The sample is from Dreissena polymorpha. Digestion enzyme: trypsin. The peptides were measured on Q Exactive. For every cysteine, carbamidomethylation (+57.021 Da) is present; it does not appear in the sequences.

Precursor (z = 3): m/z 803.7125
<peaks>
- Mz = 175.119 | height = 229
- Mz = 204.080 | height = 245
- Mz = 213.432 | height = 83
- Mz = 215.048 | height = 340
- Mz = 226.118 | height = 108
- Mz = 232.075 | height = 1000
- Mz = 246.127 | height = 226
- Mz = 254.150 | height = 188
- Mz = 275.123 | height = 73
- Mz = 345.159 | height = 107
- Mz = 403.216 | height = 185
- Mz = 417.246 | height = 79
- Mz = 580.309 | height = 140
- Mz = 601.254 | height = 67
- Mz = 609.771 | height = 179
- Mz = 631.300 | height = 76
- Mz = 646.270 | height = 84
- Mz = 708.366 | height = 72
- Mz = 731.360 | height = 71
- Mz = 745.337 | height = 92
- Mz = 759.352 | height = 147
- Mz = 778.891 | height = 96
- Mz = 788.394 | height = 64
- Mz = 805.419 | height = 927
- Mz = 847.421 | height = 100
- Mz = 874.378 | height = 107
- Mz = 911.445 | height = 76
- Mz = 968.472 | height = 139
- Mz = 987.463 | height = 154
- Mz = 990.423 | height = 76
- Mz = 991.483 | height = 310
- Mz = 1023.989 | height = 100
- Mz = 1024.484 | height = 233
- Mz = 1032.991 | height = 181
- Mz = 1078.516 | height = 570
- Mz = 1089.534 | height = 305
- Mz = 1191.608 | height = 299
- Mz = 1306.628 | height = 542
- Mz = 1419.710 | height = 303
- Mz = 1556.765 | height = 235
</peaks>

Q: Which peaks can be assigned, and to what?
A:
b2: 232.075
y6: 805.419
y9: 1078.516
y11: 1306.628
y8: 991.483
y19(2+): 1089.534
y12: 1419.710
y10: 1191.608
a2: 204.080
y13: 1556.765
y18-NH3(2+): 1024.484
y1: 175.119
y6(2+): 403.216
y18(2+): 1032.991
b11(2+): 609.771
y4: 580.309
y17(2+): 968.472
internal PQ: 226.118
b3: 345.159
y14(2+): 847.421
y18-H2O(2+): 1023.989
y13(2+): 778.891
y3: 417.246
y16(2+): 911.445
b9: 990.423
internal HH: 275.123
y5: 708.366
b11-NH3(2+): 601.254
y6-NH3: 788.394

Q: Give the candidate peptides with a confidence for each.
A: ACIENGAHHIDISGEPQYLER, probability 0.99

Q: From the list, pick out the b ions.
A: b2, b3, b9 and b11.

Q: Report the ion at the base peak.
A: The ion b2 accounts for m/z 232.075: the first 2 residues (AC), charge 1+.

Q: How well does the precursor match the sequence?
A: The computed m/z is 803.7132; the error is therefore -0.9 ppm.

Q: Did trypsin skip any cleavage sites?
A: Missed sites: 0.